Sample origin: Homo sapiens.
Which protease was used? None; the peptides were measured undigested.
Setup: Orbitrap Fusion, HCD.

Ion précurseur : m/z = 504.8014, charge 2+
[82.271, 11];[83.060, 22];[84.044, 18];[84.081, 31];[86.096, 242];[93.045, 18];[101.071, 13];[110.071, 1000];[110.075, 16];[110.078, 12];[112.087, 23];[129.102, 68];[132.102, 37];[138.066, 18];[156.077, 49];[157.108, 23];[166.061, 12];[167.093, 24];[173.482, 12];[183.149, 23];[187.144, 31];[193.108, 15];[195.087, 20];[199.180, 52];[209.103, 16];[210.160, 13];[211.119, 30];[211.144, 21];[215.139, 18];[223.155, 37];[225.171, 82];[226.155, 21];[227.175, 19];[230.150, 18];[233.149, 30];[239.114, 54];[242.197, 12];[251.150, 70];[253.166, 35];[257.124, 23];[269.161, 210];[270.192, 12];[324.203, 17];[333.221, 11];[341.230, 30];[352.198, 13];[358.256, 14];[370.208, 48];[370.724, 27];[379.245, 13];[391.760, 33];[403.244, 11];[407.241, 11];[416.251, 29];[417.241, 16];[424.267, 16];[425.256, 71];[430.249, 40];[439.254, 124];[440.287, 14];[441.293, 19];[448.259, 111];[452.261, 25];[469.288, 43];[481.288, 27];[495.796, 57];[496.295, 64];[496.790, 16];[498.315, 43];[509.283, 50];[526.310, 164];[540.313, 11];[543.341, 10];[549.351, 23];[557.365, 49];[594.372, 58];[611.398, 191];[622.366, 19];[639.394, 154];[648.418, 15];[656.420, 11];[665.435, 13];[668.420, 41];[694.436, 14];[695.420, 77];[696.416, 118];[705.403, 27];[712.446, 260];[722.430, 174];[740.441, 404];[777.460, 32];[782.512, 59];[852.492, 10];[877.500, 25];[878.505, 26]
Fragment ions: 84.04 immonium Q-NH3, 86.10 immonium L/I, 101.07 immonium Q, 110.07 immonium H, 112.09 immonium R-NH3, 132.10 y1, 187.14 int LT-CO, 211.12 int TH-CO, 215.14 int LT, 239.11 int TH, 242.20 a2, 251.15 y2-H2O, 253.17 b2-NH3, 257.12 int AQG, 269.16 y2, 270.19 b2, 324.20 b3-NH3, 341.23 b3, 352.20 y3-H2O, 370.21 y3, 370.72 b7 2+, 430.25 b8-H2O 2+, 439.25 b8 2+, 441.29 a4, 452.26 b4-NH3, 469.29 b4, 495.80 precursor-H2O 2+, 496.30 precursor-H2O 2+ iso1, 498.32 a5, 509.28 b5-NH3, 526.31 b5, 540.31 y5, 611.40 a6, 622.37 b6-NH3, 639.39 b6, 712.45 a7, 722.43 b7-H2O, 740.44 b7, 852.49 y8, 877.50 b8
Possible identities:
1) RLAQGLTHL, 0.99
Modified residues: none; Chemical formula: C44H77N15O12; Cleavages seen: 8 of 8; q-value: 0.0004; Organism: Homo sapiens; Neutral mass: 1007.588 Da
Likely interfering peptide: KLHAVVETL (2+), giving 233.15 y2, 379.25 b3, 549.35 b5, 648.42 b6, 777.46 b7, 878.51 b8